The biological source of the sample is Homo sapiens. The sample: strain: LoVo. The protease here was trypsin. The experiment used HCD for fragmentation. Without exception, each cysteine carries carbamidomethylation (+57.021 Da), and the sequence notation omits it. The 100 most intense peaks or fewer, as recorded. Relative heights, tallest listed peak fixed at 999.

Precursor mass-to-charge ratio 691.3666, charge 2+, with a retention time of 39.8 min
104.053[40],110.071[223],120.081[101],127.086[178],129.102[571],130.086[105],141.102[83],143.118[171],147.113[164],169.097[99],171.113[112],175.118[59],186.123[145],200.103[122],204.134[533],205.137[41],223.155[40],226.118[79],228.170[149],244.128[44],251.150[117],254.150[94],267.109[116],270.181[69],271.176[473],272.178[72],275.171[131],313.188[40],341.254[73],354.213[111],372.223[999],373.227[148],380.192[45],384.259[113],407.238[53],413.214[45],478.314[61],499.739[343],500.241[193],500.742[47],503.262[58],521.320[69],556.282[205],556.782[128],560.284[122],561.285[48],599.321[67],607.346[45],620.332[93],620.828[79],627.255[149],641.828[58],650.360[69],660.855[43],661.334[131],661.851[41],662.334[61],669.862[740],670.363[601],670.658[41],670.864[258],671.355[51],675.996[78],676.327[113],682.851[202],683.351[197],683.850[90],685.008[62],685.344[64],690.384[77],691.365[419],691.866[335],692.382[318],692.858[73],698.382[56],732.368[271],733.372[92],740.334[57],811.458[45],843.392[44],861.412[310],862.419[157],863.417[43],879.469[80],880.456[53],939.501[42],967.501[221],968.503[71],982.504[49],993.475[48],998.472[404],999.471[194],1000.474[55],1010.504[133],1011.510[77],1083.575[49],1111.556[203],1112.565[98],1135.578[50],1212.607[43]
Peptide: (+43.01)-VKIHEATGMPAGK
ID confidence: 99%
Runners-up: none close
Elemental formula: C59H100N18O18S
Theoretical neutral mass: 1380.7184 Da
Error: +0.2 ppm
Source protein: Splicing factor 3A subunit 1 (SF3A1, Q15459)
Residues: 742-754
Organism: Homo sapiens
Residues the ladder does not order: none
What each peak is:
imm M	104.05
imm H	110.07
y1-H2O	129.10
y1-NH3	130.09
PA-CO internal	141.10
y1	147.11
PA internal	169.10
y2-H2O	186.12
y2	204.13
y2 isotope	205.14
IH-CO internal	223.16
PAG internal	226.12
IH internal	251.15
b2-NH3	254.15
HE internal	267.11
b2	271.18
b2 isotope	272.18
y3	275.17
y4-H2O	354.21
y4	372.22
y4 isotope	373.23
IHE internal	380.19
b3	384.26
y10 2+	499.74
y10 2+ isotope	500.24
y10 2+ 2nd isotope	500.74
y5	503.26
b4	521.32
y11 2+	556.28
y11 2+ isotope	556.78
y6	560.28
y6 isotope	561.29
y12 2+	620.33
y12 2+ isotope	620.83
b5	650.36
y7	661.33
y7 isotope	662.33
precursor-NH3 2+	682.85
precursor-NH3 2+ isotope	683.35
precursor-NH3 2+ 2nd isotope	683.85
precursor 2+	691.37
precursor 2+ isotope	691.87
y8	732.37
y8 isotope	733.37
y9-H2O	843.39
y9	861.41
y9 isotope	862.42
y9 2nd isotope	863.42
b8	879.47
b9-NH3	993.48
y10	998.47
y10 isotope	999.47
y10 2nd isotope	1000.47
b9	1010.50
b9 isotope	1011.51
y11	1111.56
y11 isotope	1112.57